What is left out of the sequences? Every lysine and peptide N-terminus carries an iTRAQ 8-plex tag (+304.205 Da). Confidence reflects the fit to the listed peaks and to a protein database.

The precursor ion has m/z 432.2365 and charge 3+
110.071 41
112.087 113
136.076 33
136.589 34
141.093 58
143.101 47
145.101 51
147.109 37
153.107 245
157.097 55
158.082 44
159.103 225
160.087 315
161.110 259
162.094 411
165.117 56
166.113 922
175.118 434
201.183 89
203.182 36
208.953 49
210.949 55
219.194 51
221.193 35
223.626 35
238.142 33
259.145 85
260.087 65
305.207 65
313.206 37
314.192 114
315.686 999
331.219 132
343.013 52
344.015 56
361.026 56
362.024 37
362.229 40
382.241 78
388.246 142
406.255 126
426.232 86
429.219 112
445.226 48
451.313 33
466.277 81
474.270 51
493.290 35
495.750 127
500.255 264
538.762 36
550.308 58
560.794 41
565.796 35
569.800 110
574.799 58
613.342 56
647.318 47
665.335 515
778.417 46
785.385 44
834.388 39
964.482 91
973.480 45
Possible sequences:
1) TSGDLADRR	high
Precursor mass error: -5.2 ppm; Matched intensity: 57%; Bonds covered: 8 of 8; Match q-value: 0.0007; Order not shown by the fragments: none
Assigned peaks:
110.071 41 none
112.087 113 immonium R-NH3
136.076 33 none
136.589 34 none
141.093 58 none
143.101 47 none
145.101 51 none
147.109 37 none
153.107 245 none
157.097 55 none
158.082 44 none
159.103 225 none
160.087 315 none
161.110 259 none
162.094 411 none
165.117 56 none
166.113 922 y2^2
175.118 434 y1
201.183 89 none
203.182 36 none
208.953 49 none
210.949 55 none
219.194 51 none
221.193 35 none
223.626 35 y3^2
238.142 33 none
259.145 85 y4^2
260.087 65 internal SGD
305.207 65 none
313.206 37 y2-H2O
314.192 114 y2-NH3
315.686 999 y5^2
331.219 132 y2
343.013 52 none
344.015 56 none
361.026 56 none
362.024 37 none
362.229 40 none
382.241 78 none
388.246 142 none
406.255 126 b1
426.232 86 precursor-H2O^3
429.219 112 y3-NH3
445.226 48 y8^2
451.313 33 none
466.277 81 none
474.270 51 none
493.290 35 b2
495.750 127 none
500.255 264 y4-NH3
538.762 36 none
550.308 58 b3
560.794 41 b8^2
565.796 35 none
569.800 110 none
574.799 58 none
613.342 56 y5-NH3
647.318 47 b4-H2O
665.335 515 b4
778.417 46 b5
785.385 44 y7-NH3
834.388 39 none
964.482 91 b7
973.480 45 none

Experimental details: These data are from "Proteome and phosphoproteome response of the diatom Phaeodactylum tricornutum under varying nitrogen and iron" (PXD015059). Derived from Phaeodactylum tricornutum. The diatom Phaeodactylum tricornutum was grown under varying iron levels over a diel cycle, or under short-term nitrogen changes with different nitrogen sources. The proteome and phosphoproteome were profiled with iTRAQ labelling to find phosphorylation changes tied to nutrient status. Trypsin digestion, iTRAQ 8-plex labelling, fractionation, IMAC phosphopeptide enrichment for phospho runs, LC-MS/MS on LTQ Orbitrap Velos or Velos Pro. Sample details: material: cells. Proteolysis was carried out with trypsin. The spectra were recorded on LTQ Orbitrap Velos.